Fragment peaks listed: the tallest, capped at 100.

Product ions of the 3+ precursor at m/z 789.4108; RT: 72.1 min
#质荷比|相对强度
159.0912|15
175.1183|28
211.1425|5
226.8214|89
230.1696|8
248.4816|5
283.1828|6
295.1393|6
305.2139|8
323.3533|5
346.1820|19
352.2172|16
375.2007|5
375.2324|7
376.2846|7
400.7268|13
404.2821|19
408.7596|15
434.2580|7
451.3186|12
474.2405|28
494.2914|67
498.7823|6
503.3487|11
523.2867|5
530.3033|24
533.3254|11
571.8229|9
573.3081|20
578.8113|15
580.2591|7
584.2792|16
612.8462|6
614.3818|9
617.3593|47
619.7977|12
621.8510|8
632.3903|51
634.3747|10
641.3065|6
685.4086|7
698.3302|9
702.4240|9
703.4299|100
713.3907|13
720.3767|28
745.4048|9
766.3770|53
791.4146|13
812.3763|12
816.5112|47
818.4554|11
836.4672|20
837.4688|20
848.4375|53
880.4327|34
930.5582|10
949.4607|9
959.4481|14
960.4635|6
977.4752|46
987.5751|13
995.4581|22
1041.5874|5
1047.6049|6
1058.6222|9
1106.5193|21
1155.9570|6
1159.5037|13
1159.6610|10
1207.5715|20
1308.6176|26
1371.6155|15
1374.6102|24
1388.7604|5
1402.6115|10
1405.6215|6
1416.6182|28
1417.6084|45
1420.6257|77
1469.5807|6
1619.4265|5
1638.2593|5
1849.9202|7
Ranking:
1. (+304.21)-VVEAINGATTEEGAFVQGNR, confident, 99%
Molecular formula: C95[13C]7H165N27[15N]2O35
Share of listed intensity explained: 39%
Cleavages seen: 18 of 19
Specificity: one end was not made by the enzyme
Stretches of unproven order: G18-N19
Fragment assignments: 175.1183 (y1); 346.1820 (y3); 474.2405 (y4); 573.3081 (y5); 720.3767 (y6); 791.4146 (y7); 848.4375 (y8); 977.4752 (y9); 1106.5193 (y10); 1207.5715 (y11); 1308.6176 (y12); 404.2821 (b1); 503.3487 (b2); 632.3903 (b3); 703.4299 (b4); 816.5112 (b5); 930.5582 (b6); 987.5751 (b7); 1058.6222 (b8); 1159.6610 (b9); 614.3818 (b3-H2O); 1041.5874 (b8-NH3); 376.2846 (a1); 375.2007 (internal FVQ); 305.2139 (intact tag)

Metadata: The proteins underwent trypsin digestion. Instrument | Orbitrap Fusion Lumos.